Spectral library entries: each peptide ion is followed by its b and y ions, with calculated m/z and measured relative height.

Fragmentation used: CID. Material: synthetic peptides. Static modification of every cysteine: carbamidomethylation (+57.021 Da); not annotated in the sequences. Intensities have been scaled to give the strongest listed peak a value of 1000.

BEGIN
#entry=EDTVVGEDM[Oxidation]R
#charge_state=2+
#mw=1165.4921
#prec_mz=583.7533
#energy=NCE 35
[245.077:10] <b2>
[322.154:50] <y2>
[346.124:30] <b3>
[411.195:10] <y7 2+>
[437.181:110] <y3>
[445.193:100] <b4>
[461.719:30] <y8 2+>
[544.261:240] <b5>
[566.224:100] <y4>
[601.283:20] <b6>
[623.245:1000] <y5>
[722.314:540] <y6>
[730.325:30] <b7>
[821.382:40] <y7>
[845.352:30] <b8>
[922.430:40] <y8>
[992.388:10] <b9>
END

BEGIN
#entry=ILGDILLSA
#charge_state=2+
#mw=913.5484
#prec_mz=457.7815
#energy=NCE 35
[177.087:490] <y2>
[227.175:80] <b2>
[284.197:10] <b3>
[290.171:470] <y3>
[399.224:220] <b4>
[403.255:490] <y4>
[512.308:480] <b5>
[516.339:70] <y5>
[625.392:610] <b6>
[688.388:100] <y7>
[738.476:1000] <b7>
[825.508:230] <b8>
END

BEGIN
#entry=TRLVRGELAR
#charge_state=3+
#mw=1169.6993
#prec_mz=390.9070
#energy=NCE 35
[175.119:293] <y1>
[180.124:24] <y3 2+>
[246.156:146] <y2>
[258.156:146] <b2>
[313.708:366] <b5 2+>
[342.219:171] <b6 2+>
[351.206:366] <y6 2+>
[359.240:439] <y3>
[371.240:659] <b3>
[400.741:244] <y7 2+>
[406.741:390] <b7 2+>
[457.283:1000] <y8 2+>
[463.283:293] <b8 2+>
[470.309:268] <b4>
[488.283:122] <y4>
[498.801:561] <b9 2+>
[545.304:463] <y5>
END

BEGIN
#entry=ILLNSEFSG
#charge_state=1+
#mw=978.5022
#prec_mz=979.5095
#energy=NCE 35
[439.182:20] <y4>
[454.302:170] <b4>
[526.214:40] <y5>
[541.334:40] <b5>
[640.257:390] <y6>
[670.377:490] <b6>
[753.341:1000] <y7>
[817.445:620] <b7>
[866.425:90] <y8>
[904.477:430] <b8>
END

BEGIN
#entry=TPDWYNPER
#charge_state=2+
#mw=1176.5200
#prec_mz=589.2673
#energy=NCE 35
[175.119:30] <y1>
[199.108:60] <b2>
[304.162:20] <y2>
[314.135:140] <b3>
[401.214:380] <y3>
[432.704:30] <y6 2+>
[490.217:560] <y7 2+>
[500.214:270] <b4>
[515.257:470] <y4>
[538.743:640] <y8 2+>
[663.277:110] <b5>
[678.321:1000] <y5>
[777.320:110] <b6>
[864.400:400] <y6>
[874.373:20] <b7>
[979.427:440] <y7>
[1003.416:60] <b8>
[1076.480:30] <y8>
END

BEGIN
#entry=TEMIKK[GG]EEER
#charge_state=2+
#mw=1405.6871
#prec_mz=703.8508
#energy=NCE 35
[231.098:250] <b2>
[304.162:380] <y2>
[362.138:290] <b3>
[433.204:130] <y3>
[466.743:150] <y6 2+>
[475.222:130] <b4>
[523.285:300] <y7 2+>
[562.247:310] <y4>
[588.806:1000] <y8 2+>
[603.317:10] <b5>
[616.795:30] <b9 2+>
[653.327:60] <y9 2+>
[804.385:710] <y5>
[845.455:80] <b6>
[932.480:710] <y6>
[974.498:50] <b7>
[1045.564:150] <y7>
[1103.540:210] <b8>
[1176.604:90] <y8>
[1232.583:40] <b9>
END